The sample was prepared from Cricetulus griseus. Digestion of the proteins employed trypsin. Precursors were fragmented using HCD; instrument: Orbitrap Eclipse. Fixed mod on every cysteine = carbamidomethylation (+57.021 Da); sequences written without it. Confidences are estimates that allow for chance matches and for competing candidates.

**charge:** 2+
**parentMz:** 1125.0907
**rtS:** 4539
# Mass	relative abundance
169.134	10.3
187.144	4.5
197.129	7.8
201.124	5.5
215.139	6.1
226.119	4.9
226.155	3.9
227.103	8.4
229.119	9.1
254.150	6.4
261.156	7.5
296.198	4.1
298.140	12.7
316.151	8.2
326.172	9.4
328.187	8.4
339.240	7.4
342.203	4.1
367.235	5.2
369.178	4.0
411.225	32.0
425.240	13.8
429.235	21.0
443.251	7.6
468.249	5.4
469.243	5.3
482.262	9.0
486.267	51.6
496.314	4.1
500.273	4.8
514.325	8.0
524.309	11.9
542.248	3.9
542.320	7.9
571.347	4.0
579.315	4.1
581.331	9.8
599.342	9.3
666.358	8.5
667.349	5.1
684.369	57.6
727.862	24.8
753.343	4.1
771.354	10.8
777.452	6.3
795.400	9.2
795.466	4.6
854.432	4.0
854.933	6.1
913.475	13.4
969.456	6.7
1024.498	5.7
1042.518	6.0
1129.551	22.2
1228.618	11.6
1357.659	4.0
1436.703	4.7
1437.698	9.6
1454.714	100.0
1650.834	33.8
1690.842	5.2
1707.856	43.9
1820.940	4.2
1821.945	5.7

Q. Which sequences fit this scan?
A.
* LDVTLGPVPEVSETQPTPQNK (almost certain)

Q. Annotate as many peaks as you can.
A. int PV-CO (169.134) | int TL-CO (187.144) | int PV (197.129) | a2 (201.124) | int TL (215.139) | int QP (226.119) | int PE (227.103) | b2 (229.119) | int GPV (254.150) | y2 (261.156) | int DVT-H2O (298.140) | int DVT (316.151) | int VPE (326.172) | b3 (328.187) | int LGPV (367.235) | b4-H2O (411.225) | int VPEV (425.240) | b4 (429.235) | y4-NH3 (469.243) | y4 (486.267) | a5 (514.325) | b5-H2O (524.309) | int PEVSE (542.248) | b5 (542.320) | a6 (571.347) | b6-H2O (581.331) | b6 (599.342) | y6-H2O (666.358) | y6 (684.369) | y13++ (727.862) | b8-H2O (777.452) | y7-NH3 (795.400) | b8 (795.466) | y16++ (854.432) | y16++ M+1 (854.933) | y8 (913.475) | y9-H2O (1024.498) | y9 (1042.518) | y10 (1129.551) | y11 (1228.618) | y12 (1357.659) | y13-H2O (1436.703) | y13-NH3 (1437.698) | y13 (1454.714) | y15 (1650.834) | y16-NH3 (1690.842) | y16 (1707.856) | y17 (1820.940) | y17 M+1 (1821.945)

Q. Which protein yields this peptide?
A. EBNA1 binding protein 2 (Ebna1bp2, G3HFH8), residues 70 to 90.

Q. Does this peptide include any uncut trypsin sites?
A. None present.